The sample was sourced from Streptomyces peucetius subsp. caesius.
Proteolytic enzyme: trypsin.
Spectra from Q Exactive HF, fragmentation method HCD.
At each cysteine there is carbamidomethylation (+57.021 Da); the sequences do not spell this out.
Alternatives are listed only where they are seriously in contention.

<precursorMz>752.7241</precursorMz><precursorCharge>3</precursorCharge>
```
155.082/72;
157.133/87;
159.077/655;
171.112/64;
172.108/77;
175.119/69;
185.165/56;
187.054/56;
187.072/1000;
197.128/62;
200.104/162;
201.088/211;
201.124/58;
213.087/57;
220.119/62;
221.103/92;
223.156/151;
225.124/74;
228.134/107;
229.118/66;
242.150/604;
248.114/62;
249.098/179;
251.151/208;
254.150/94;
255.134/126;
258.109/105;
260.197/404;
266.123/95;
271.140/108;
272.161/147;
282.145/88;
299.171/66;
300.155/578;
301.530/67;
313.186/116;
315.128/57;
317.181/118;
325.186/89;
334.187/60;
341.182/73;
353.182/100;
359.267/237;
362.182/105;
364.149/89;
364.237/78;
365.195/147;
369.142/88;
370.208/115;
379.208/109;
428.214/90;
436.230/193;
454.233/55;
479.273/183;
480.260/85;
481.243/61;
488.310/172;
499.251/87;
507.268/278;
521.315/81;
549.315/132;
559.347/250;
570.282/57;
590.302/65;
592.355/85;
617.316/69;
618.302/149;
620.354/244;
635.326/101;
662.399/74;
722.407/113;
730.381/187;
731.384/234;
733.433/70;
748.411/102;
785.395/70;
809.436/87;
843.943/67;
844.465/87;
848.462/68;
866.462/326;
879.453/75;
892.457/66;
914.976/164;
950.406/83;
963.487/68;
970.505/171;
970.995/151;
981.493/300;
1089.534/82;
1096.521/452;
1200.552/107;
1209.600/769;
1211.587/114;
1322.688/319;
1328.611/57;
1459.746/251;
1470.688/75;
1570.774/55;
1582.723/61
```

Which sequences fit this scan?
DALQAAVQHIIDDGSYAEVLK
Reliability: confident

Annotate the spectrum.
260.197 → y2
359.267 → y3
488.310 → y4
559.347 → y5
722.407 → y6
809.436 → y7
866.462 → y8
981.493 → y9
1096.521 → y10
1209.600 → y11
1322.688 → y12
1459.746 → y13
730.381 → y13 2+
843.943 → y15 2+
879.453 → y16 2+
914.976 → y17 2+
187.072 → b2
300.155 → b3
428.214 → b4
499.251 → b5
570.282 → b6
848.462 → y8-H2O
963.487 → y9-H2O
1570.774 → y14-NH3
785.395 → y14-H2O 2+
970.505 → y18-NH3 2+
282.145 → b3-H2O
481.243 → b5-H2O
159.077 → a2
272.161 → a3
171.112 → internal-AV
172.108 → internal-QA-CO
200.104 → internal-QA
201.088 → internal-AE
201.124 → internal-ID-CO
223.156 → internal-HI-CO
228.134 → internal-VQ
229.118 → internal-ID
242.150 → internal-LQ
251.151 → internal-HI
266.123 → internal-QH
271.140 → internal-QAA
299.171 → internal-AVQ
313.186 → internal-ALQ
364.149 → internal-YAE
364.237 → internal-HII
365.195 → internal-VQH
370.208 → internal-QAAV
379.208 → internal-QHI
436.230 → internal-AVQH

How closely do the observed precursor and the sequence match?
Calculated m/z 752.7217 implies an error of +3.1 ppm.